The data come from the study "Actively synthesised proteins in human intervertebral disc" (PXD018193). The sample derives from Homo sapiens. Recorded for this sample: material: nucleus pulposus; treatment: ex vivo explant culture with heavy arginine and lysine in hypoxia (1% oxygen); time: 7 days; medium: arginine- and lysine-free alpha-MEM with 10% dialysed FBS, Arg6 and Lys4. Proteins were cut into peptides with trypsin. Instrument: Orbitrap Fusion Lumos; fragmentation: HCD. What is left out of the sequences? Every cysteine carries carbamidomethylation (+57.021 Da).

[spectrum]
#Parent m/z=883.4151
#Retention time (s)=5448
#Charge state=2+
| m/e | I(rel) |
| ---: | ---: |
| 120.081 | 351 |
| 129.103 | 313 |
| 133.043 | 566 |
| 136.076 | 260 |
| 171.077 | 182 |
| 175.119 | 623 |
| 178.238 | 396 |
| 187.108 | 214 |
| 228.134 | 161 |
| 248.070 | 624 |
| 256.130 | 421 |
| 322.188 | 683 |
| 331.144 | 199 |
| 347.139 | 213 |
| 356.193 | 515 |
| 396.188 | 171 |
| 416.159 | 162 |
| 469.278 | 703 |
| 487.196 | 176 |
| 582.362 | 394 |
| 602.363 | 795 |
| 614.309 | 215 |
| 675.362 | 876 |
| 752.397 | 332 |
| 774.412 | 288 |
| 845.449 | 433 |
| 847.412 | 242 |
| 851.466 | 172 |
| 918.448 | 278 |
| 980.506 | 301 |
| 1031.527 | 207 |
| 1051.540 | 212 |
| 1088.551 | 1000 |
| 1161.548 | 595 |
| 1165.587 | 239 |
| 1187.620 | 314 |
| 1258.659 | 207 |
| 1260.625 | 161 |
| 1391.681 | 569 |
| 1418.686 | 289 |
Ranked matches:
  DVCPENAEVTLTDFR (good)
PTMs: only the fixed ones; Monoisotopic mass: 1764.7989 Da; Mass error: +9.5 ppm; Bonds covered: 8 of 14; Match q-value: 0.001; Neutral mass: 1764.816 Da
Fragment assignments:
| m/z | ion |
|---|---|
| 322.188 | y(2) |
| 175.119 | y(1) |
| 1391.681 | y(12) |
| 133.043 | imm C(cam) |
| 120.081 | imm F |
| 752.397 | y(6) |
| 980.506 | y(8) |
| 1165.587 | y(10) |
| 187.108 | a(2) |
| 347.139 | a(3) |
| 1051.540 | y(9) |
| 851.466 | y(7) |